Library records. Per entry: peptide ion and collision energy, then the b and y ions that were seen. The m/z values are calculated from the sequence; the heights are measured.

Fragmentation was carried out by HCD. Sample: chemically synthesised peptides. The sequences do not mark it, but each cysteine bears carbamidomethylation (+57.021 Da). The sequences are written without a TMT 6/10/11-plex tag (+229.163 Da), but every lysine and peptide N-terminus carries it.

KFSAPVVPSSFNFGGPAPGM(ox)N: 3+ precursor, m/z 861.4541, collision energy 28
280.10	7	y2
337.12	3	y3
434.17	100	y4
446.79	1	b4++
505.21	2	y5
544.85	7	b6++
587.43	2	b1
594.38	25	b7++
602.26	7	y6
642.91	1	b8++
659.28	4	y7
686.42	3	b9++
716.30	4	y8
729.94	4	b10++
803.47	5	b11++
821.53	1	b3
860.50	18	b12++
892.57	9	b4
934.03	16	b13++
991.05	27	b15++
1039.58	3	b16++
1075.10	30	b17++
1088.69	6	b6
1187.76	28	b7
1395.60	1	y14

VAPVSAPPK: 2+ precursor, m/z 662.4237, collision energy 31
329.24	50	b1
376.28	14	y1
400.28	81	b2
462.79	3	y7++
473.33	10	y2
497.33	2	b3
498.31	5	y8++
570.38	100	y3
596.40	14	b4
641.42	16	y4
683.43	18	b5
728.45	18	y5
754.47	42	b6
827.52	4	y6
851.52	3	b7
924.57	68	y7
995.61	34	y8

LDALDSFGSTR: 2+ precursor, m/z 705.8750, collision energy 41
175.12	44	y1
276.17	8	y2
343.25	19	b1
363.20	4	y3
385.18	4	y7++
420.22	8	y4
458.28	67	b2
529.32	36	b3
567.29	8	y5
642.40	19	b4
654.32	100	y6
757.43	61	b5
769.35	8	y7
844.46	26	b6
882.43	5	y8
953.47	39	y9
991.53	3	b7
1048.55	6	b8
1068.50	13	y10
1135.58	2	b9

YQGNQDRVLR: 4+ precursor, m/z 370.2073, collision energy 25
175.12	11	y1
272.19	11	y4++
288.20	3	y2
329.70	5	y5++
387.27	2	y3
393.73	4	y6++
450.75	9	y7++
479.26	100	y8++
521.29	2	b2
543.29	4	y9++

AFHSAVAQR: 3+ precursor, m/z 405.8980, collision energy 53
175.12	21	y1
293.17	4	b3++
301.21	100	b1
303.18	3	y2
336.69	2	b4++
374.21	6	y3
448.28	35	b2
473.28	2	y4
544.32	2	y5
631.35	2	y6

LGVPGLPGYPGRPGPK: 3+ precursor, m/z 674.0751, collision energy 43
237.17	3	y2++
343.25	30	b1
376.28	11	y1
400.28	100	b2
469.29	9	y7++
473.33	19	y2
499.34	71	b3
530.35	13	y3
550.82	3	y8++
596.40	2	b4
627.40	63	y4
627.86	41	y10++
653.42	32	b5
684.40	4	y11++
697.41	2	b12++
712.91	3	y12++
761.44	29	y13++
766.50	22	b6
840.53	2	y6
937.58	17	y7
1083.64	3	b9
1100.64	5	y8
1157.66	5	y9
1254.72	32	y10
1424.82	2	y12
1521.87	14	y13

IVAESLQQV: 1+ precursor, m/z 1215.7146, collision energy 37
246.14	2	y2
343.25	100	b1
374.20	1	y3
442.32	77	b2
513.36	56	b3
642.40	79	b4
729.43	73	b5
842.52	16	b6
970.58	13	b7
1098.64	3	b8